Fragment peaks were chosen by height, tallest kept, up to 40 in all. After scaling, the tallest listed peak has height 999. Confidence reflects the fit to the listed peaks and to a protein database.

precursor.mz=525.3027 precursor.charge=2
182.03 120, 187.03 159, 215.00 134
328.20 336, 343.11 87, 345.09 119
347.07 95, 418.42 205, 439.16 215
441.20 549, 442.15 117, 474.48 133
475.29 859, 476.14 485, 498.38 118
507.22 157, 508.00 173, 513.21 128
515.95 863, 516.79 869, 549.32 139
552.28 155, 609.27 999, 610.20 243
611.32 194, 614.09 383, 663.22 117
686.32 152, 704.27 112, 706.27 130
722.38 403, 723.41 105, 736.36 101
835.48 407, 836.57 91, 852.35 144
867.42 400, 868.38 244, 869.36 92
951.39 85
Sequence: DVLIGLYTR (confidence 0.99)
Modified residues: none | Precursor error: -0.8 ppm | Bonds covered: 5 of 8
Identified fragments:
182.03 120 (n/a), 187.03 159 (a(2)), 215.00 134 (b(2))
328.20 336 (b(3)), 343.11 87 (n/a), 345.09 119 (n/a)
347.07 95 (n/a), 418.42 205 (y(7)++), 439.16 215 (y(3))
441.20 549 (b(4)), 442.15 117 (b(4) M+1), 474.48 133 (n/a)
475.29 859 (n/a), 476.14 485 (n/a), 498.38 118 (b(5))
507.22 157 (n/a), 508.00 173 (n/a), 513.21 128 (n/a)
515.95 863 (n/a), 516.79 869 (parent-H2O++), 549.32 139 (n/a)
552.28 155 (y(4)), 609.27 999 (y(5)), 610.20 243 (y(5) M+1)
611.32 194 (n/a), 614.09 383 (n/a), 663.22 117 (n/a)
686.32 152 (n/a), 704.27 112 (n/a), 706.27 130 (n/a)
722.38 403 (y(6)), 723.41 105 (y(6) M+1), 736.36 101 (n/a)
835.48 407 (y(7)), 836.57 91 (y(7) M+1), 852.35 144 (n/a)
867.42 400 (n/a), 868.38 244 (n/a), 869.36 92 (n/a)
951.39 85 (n/a)

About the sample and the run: Enzymatic digestion was performed using trypsin. Fragmentation type: CID. MS2 resolution: low (0.5 m/z tolerance).